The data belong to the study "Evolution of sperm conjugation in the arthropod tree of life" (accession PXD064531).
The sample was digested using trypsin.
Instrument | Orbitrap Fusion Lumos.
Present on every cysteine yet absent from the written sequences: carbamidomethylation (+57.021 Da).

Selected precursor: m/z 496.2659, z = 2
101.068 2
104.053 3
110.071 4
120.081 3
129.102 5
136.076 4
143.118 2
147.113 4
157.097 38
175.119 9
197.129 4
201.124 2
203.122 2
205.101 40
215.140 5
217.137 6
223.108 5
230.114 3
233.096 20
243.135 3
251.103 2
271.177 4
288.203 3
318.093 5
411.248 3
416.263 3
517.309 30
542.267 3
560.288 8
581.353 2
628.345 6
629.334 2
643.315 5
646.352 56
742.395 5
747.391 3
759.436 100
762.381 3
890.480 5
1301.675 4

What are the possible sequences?
TMIETQIR
Chance of being right: 0.99
Other contenders: none close

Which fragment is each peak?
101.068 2 none
104.053 3 Imm-M
110.071 4 none
120.081 3 none
129.102 5 none
136.076 4 none
143.118 2 none
147.113 4 none
157.097 38 none
175.119 9 y1
197.129 4 none
201.124 2 none
203.122 2 none
205.101 40 a2
215.140 5 internal IE-CO
217.137 6 none
223.108 5 none
230.114 3 internal TQ
233.096 20 b2
243.135 3 internal IE
251.103 2 none
271.177 4 y2-NH3
288.203 3 y2
318.093 5 none
411.248 3 none
416.263 3 y3
517.309 30 y4
542.267 3 none
560.288 8 none
581.353 2 none
628.345 6 y5-H2O
629.334 2 none
643.315 5 none
646.352 56 y5
742.395 5 none
747.391 3 none
759.436 100 y6
762.381 3 none
890.480 5 y7
1301.675 4 none

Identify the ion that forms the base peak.
The identity of the m/z 759.436 peak is y6: the last 6 residues (IETQIR), charge 1+.

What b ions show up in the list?
b2.

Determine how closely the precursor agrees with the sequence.
The error is +0.4 ppm, given a calculated m/z of 496.2657.